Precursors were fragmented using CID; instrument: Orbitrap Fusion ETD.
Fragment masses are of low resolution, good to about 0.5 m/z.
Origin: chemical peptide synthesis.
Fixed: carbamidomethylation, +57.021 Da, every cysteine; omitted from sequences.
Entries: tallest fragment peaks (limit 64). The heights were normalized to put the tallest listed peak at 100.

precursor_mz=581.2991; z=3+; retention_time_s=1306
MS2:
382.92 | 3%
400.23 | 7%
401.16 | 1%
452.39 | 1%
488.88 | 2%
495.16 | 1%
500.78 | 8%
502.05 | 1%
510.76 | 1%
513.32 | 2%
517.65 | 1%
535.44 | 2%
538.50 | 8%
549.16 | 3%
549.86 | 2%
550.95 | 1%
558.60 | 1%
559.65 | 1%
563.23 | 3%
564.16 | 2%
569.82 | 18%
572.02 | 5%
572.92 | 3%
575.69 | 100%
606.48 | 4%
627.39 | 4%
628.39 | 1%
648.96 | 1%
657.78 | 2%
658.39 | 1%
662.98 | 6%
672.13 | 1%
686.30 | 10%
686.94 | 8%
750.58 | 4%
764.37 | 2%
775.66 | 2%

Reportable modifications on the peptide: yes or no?
Negative.

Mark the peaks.
ion	m/z
y3	400.23
y3 isotope	401.16
y12+++	500.78
y4	513.32
y13+++	538.50
p-H2O+++	575.69
y5	627.39
y5 isotope	628.39
y11++	686.30
y12++	750.58
y6	764.37

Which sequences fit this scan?
ELKGYMQQHNIPQR
Assignment confidence: firm, 99%
Alternative assignments: none

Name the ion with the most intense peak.
m/z 575.69 is identified as p-H2O+++, representing the whole peptide after loss of water.

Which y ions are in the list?
y3, y4, y5, y6, y11, y12 and y13.

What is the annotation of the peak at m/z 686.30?
The peak at m/z 686.30 is assigned to y11++, which represents the last 11 residues (GYMQQHNIPQR), charge 2+.